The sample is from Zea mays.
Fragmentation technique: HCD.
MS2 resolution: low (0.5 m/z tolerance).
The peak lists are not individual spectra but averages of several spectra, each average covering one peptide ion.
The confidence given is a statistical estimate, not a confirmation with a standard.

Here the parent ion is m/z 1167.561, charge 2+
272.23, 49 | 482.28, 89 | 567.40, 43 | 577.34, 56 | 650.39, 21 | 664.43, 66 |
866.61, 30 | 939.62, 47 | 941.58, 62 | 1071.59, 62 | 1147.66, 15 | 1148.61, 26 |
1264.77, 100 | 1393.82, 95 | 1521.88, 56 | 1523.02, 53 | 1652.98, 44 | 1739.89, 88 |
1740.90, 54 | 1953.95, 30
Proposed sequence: DHQTLSMQEVPENSAPGQLPR
Match confidence: fairly confident, 90%
Chemical formula: C97H156N30O35S
Monoisotopic mass: 2333.1070 Da
Share of listed intensity explained: 92%
Bonds covered: 9 of 20
Stretches of unproven order: D1-Q3, V10-E12, N13-L19, P20-R21
Identified fragments: 272.23 (y2), 482.28 (b4), 567.40 (a5), 577.34 (b5-H2O), 650.39 (y6-NH3), 664.43 (b6-H2O), 939.62 (y9), 941.58 (b8), 1147.66 (y11-H2O), 1148.61 (y11-NH3), 1264.77 (y12), 1393.82 (y13), 1521.88 (y14), 1523.02 (y14 M+1), 1652.98 (y15), 1739.89 (y16), 1740.90 (y16 M+1), 1953.95 (y18)